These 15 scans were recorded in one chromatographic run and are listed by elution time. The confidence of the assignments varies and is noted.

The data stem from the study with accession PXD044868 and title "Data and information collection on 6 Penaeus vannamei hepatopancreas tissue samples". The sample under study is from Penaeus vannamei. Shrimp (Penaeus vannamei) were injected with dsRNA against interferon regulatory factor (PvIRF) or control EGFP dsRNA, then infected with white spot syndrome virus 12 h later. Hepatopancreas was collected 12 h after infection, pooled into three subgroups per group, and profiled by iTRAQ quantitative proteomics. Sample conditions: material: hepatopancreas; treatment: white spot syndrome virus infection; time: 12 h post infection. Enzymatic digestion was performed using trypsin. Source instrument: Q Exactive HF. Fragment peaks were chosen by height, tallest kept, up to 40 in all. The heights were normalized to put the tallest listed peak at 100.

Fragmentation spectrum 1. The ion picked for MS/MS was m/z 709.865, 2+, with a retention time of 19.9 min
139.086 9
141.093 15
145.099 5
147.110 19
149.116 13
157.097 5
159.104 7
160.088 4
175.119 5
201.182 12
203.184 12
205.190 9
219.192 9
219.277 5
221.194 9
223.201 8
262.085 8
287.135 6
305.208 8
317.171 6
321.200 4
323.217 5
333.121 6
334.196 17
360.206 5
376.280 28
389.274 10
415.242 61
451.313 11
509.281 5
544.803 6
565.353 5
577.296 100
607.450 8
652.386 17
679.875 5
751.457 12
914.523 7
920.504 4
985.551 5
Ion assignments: 451.31 [y1], 565.35 [y2], 652.39 [y3], 751.46 [y4], 914.52 [y5], 985.55 [y6], 287.14 [b3], 145.10 [a2], 305.21 [cleaved tag]
First choice: TANM[+15.9949]AYVSNK[+304.2054]
Reliability: highly likely, 90%
Alternatives: none found
Backbone bonds with an ion: 7 of 9

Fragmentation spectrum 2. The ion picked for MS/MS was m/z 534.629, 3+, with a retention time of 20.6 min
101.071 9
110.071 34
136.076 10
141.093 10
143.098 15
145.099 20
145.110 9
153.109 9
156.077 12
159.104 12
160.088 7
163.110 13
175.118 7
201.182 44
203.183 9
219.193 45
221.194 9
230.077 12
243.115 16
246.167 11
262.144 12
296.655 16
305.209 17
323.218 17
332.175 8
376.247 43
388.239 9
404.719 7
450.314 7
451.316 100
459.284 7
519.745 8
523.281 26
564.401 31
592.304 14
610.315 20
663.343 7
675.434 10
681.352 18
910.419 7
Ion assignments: 451.32 [y1], 564.40 [y2], 376.25 [b1], 523.28 [b2], 610.32 [b3], 681.35 [b4], 910.42 [b6], 675.43 [y3-NH3], 459.28 [b2-CH4SO], 592.30 [b3-H2O], 663.34 [b4-H2O], 101.07 [imm. Q], 305.21 [cleaved tag]
First choice: [+304.2054]-AM[+15.9949]SANN[+0.9840]QLK[+304.2054]
Reliability: more likely than not, 65%
Alternatives: [+304.2054]-AM[+15.9949]SAN[+0.9840]NQLK[+304.2054], less likely, 30%
Same sequence; the site is what is uncertain.
Source protein: Putative myosin heavy chain, non-muscle-like (C7M84_023302, A0A3R7MQU7)
Protein's organism: Penaeus vannamei

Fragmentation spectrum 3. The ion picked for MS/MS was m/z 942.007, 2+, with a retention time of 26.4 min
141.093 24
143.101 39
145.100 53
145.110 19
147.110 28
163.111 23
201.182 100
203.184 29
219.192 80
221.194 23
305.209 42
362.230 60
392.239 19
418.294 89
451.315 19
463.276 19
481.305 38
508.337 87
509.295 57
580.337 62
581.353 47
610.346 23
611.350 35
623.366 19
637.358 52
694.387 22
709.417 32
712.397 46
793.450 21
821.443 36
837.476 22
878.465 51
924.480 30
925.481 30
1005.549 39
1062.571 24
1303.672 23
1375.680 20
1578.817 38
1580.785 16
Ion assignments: 451.32 [y1], 508.34 [y2], 623.37 [y3], 1005.55 [y7], 1062.57 [y8], 1303.67 [y11], 362.23 [b1], 509.30 [b2], 580.34 [b3], 637.36 [b4], 821.44 [b6], 878.47 [b7], 1375.68 [b12], 481.31 [a2], 793.45 [a6], 305.21 [cleaved tag]
First choice: [+304.2054]-GFAGP[+15.9949]AGP[+15.9949]P[+15.9949]GVDGK[+304.2054]
Reliability: more likely than not, 75%
Alternatives: none found

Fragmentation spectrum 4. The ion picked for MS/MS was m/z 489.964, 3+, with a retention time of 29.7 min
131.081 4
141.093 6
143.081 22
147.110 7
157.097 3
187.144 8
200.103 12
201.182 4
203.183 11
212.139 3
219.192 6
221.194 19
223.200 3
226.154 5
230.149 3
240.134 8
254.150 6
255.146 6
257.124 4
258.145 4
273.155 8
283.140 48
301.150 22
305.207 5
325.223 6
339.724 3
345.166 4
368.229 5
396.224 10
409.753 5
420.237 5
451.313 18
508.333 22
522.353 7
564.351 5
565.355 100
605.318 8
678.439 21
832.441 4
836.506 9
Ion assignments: 451.31 [y1], 522.35 [y2], 420.24 [b1], 605.32 [b3], 832.44 [b5]
First choice: [+304.2054]-DQGLNLAK[+304.2054] selected as M+1
Reliability: more likely than not, 80%
Alternatives: none found

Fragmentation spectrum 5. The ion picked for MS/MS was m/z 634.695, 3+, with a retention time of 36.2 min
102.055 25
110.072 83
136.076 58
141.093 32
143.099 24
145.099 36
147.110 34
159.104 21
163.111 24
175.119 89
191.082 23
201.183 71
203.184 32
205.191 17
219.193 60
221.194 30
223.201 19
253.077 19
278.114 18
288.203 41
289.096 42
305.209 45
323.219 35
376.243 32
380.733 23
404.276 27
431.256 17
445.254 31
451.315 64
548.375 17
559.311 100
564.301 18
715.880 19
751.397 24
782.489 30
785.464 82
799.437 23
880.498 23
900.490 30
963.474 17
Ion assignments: 175.12 [y1], 288.20 [y2], 785.46 [y7], 900.49 [y8], 323.22 [b3^2+], 380.73 [b4^2+], 445.25 [b5^2+], 559.31 [b7^2+], 715.88 [b10^2+], 751.40 [b11^2+], 799.44 [b12-NH3^2+], 102.06 [imm. E]
First choice: [+304.2054]-AIRDEIN[+0.9840]NAQALIR
Reliability: almost certain, 99%
Alternatives: none found
Backbone bonds with an ion: 9 of 13
Source protein: DnaJ-like protein subfamily C member 7 (C7M84_009040, A0A3R7M4D4)
Protein's organism: Penaeus vannamei

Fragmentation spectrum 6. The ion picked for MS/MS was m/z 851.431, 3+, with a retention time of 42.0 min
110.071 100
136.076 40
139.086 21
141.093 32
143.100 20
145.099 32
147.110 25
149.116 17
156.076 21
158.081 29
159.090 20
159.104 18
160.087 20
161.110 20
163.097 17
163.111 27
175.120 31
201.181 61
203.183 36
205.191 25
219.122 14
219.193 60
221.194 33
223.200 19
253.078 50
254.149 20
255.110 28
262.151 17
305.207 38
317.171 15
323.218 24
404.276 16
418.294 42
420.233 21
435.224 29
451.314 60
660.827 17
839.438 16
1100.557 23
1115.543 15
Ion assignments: 451.31 [y1], 1115.54 [y7], 418.29 [b1], 839.44 [b4], 1100.56 [b6], 660.83 [b8-H2O^2+], 110.07 [imm. H], 136.08 [imm. Y]
First choice: [+304.2054]-IYEEFNHTVAN[+0.9840]ADYEK[+304.2054]
Reliability: about even, 45%
Alternatives: none found

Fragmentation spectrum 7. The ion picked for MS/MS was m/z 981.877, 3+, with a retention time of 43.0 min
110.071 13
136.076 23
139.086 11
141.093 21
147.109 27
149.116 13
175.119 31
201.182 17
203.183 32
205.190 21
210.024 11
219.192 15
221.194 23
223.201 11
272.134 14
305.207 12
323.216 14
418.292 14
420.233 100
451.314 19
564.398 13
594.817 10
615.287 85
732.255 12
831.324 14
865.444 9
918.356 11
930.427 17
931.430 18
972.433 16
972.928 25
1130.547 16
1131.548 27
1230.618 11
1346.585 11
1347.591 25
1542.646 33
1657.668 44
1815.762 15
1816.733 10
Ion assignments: 451.31 [y1], 564.40 [y2], 418.29 [b1], 594.82 [b7^2+], 865.44 [b12^2+], 110.07 [imm. H], 136.08 [imm. Y]
First choice: [+304.2054]-LQEYHVNLGQNEITADHIIK[+304.2054]
Reliability: more likely than not, 80%
Alternatives: none found

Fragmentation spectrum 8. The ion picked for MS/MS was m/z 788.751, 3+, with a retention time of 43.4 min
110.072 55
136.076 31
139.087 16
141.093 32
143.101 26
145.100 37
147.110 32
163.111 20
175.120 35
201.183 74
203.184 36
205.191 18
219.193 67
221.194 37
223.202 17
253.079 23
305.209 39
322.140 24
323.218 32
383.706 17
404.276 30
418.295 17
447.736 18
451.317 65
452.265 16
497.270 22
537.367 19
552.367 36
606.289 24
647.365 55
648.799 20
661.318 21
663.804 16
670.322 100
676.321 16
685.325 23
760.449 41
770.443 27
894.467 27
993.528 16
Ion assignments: 451.32 [y1], 552.37 [y2], 770.44 [y4], 894.47 [b5], 993.53 [b6]
First choice: [+304.2054]-SLNM[+15.9949]QVETIQESMTK[+304.2054] selected as M+1
Reliability: highly likely, 85%
Alternatives: none found
Backbone bonds with an ion: 5 of 14
Source protein: Putative lamin Dm0 (C7M84_017498, A0A3R7M1D2)
Protein's organism: Penaeus vannamei

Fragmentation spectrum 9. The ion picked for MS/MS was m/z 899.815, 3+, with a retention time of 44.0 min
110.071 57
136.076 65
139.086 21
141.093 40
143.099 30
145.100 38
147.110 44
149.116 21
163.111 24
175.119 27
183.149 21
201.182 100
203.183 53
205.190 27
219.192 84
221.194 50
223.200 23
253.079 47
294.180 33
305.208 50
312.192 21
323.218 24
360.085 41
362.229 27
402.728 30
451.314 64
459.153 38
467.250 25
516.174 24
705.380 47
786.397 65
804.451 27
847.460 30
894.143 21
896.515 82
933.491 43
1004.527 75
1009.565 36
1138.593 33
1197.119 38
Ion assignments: 451.31 [y1], 1009.57 [y6], 1138.59 [y7], 847.46 [y12^2+], 362.23 [b1], 705.38 [b5], 804.45 [b6], 933.49 [b7], 1004.53 [b8], 894.14 [precursor-NH3^3+], 294.18 [int PLT-H2O], 312.19 [int PLT]
First choice: [+304.2054]-GGTANVEAPLTMIEGEESRK[+304.2054]
Reliability: highly likely, 90%
Alternatives: none found
Backbone bonds with an ion: 8 of 19
Source protein: VWFA domain-containing protein (C7M84_015310, A0A423SR26)
Protein's organism: Penaeus vannamei
Cleavage: one end was not made by the enzyme

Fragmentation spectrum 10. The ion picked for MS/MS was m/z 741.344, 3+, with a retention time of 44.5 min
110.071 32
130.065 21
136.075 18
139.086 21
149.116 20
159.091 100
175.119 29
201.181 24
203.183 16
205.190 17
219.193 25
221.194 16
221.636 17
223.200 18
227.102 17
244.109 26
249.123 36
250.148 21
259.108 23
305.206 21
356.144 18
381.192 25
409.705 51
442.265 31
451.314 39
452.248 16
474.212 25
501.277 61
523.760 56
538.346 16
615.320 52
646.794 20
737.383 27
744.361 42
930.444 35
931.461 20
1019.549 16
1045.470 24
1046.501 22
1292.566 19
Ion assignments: 175.12 [y1], 501.28 [y4], 615.32 [y5], 744.36 [y6], 930.44 [y7], 1045.47 [y8], 442.27 [b1], 221.64 [b1^2+], 250.15 [b2^2+], 381.19 [b4^2+], 409.71 [b5^2+], 1046.50 [b7], 523.76 [b7^2+], 1292.57 [b9], 646.79 [b9^2+], 110.07 [imm. H], 159.09 [imm. W]
First choice: [+304.2054]-HGFDGLDMDWENPTQR
Reliability: more likely than not, 75%
Alternatives: none found

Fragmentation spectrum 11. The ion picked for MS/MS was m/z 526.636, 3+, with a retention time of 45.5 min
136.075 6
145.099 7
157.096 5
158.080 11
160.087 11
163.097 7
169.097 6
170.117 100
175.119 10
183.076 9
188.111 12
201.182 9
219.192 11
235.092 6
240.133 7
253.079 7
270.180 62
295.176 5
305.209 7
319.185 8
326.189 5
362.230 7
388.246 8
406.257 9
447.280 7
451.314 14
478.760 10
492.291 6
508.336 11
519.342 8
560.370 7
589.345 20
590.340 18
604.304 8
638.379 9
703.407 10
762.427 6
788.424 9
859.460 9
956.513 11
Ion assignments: 175.12 [y1], 492.29 [y4], 589.35 [y5], 295.18 [y5^2+], 406.26 [b1], 519.34 [b2], 762.43 [b5], 305.21 [cleaved tag]
First choice: [+304.2054]-TIAN[+0.9840]GLNPGLFR
Reliability: more likely than not, 80%
Alternatives: none found

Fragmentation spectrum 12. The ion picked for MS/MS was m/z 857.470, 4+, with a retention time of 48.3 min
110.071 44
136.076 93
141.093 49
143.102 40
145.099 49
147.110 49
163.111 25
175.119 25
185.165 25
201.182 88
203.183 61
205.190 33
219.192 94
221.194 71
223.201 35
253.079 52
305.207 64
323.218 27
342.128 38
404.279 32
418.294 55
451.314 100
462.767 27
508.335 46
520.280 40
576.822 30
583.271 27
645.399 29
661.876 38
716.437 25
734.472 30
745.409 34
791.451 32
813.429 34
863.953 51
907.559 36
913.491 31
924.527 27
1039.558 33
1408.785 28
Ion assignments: 451.31 [y1], 508.34 [y2], 645.40 [y3], 716.44 [y4], 924.53 [y6], 462.77 [y6^2+], 907.56 [b5], 745.41 [b10^2+], 185.17 [a2], 342.13 [int PED], 583.27 [int PEDLQ], 110.07 [imm. H]
First choice: LVDK[+304.2054]FPEDLQLVTSSEGILNAHAHGK[+304.2054]
Reliability: highly likely, 90%
Alternatives: none found
Backbone bonds with an ion: 7 of 25
Source protein: Dipeptidase (C7M84_020850, A0A3R7P503)
Protein's organism: Penaeus vannamei

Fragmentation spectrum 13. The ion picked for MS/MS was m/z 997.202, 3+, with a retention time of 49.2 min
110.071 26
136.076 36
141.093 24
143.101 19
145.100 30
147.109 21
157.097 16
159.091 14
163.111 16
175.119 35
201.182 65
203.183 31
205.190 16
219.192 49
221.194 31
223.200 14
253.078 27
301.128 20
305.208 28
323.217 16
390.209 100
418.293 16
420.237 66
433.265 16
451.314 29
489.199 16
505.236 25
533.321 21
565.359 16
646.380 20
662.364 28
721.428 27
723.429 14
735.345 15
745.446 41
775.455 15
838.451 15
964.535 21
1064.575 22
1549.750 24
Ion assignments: 175.12 [y1], 390.21 [y3], 1064.58 [y16^2+], 420.24 [b1], 533.32 [b2], 662.36 [b3], 775.46 [b4], 721.43 [b7^2+], 136.08 [imm. Y]
First choice: [+304.2054]-DIEISFK[+304.2054]PESGDGLILYNSQR
Reliability: more likely than not, 80%
Alternatives: none found

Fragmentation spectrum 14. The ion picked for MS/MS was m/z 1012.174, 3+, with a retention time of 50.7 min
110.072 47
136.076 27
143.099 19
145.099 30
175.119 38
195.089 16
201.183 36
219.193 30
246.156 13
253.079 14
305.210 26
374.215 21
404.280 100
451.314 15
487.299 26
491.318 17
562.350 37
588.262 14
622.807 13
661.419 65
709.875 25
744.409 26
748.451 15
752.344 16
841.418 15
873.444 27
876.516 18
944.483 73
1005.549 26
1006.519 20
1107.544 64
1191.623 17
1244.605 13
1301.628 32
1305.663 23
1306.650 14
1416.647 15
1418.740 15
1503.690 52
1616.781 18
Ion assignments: 175.12 [y1], 246.16 [y2], 374.22 [y3], 487.30 [y4], 744.41 [y6], 873.44 [y7], 944.48 [y8], 1107.54 [y9], 1244.61 [y10], 622.81 [y10^2+], 1301.63 [y11], 1416.65 [y12], 1503.69 [y13], 752.34 [y13^2+], 1616.78 [y14], 404.28 [b1], 491.32 [b2], 562.35 [b3], 661.42 [b4], 748.45 [b5], 876.52 [b6], 1005.55 [b7], 1191.62 [b9], 1305.66 [b10], 1418.74 [b11], 195.09 [int GH], 110.07 [imm. H], 136.08 [imm. Y]
First choice: [+304.2054]-VSAVSQEGENLISN[+0.9840]GHYAEQEIQAR
Reliability: almost certain, 98%
Alternatives: none found
Backbone bonds with an ion: 22 of 24

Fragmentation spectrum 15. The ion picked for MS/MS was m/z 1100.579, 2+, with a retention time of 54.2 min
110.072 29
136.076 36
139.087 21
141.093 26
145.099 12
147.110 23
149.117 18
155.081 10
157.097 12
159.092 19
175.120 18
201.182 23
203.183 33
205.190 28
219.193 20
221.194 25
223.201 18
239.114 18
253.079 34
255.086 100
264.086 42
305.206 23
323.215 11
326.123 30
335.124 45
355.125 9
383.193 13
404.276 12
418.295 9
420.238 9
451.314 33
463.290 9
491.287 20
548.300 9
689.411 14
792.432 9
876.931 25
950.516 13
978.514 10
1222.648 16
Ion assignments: 451.31 [y1], 1222.65 [y7], 491.29 [b1], 792.43 [b4], 978.51 [b5], 463.29 [a1], 950.52 [a5], 110.07 [imm. H], 159.09 [imm. W]
First choice: [+304.2054]-WGPFWPHNFFEK[+304.2054]
Reliability: more likely than not, 70%
Alternatives: none found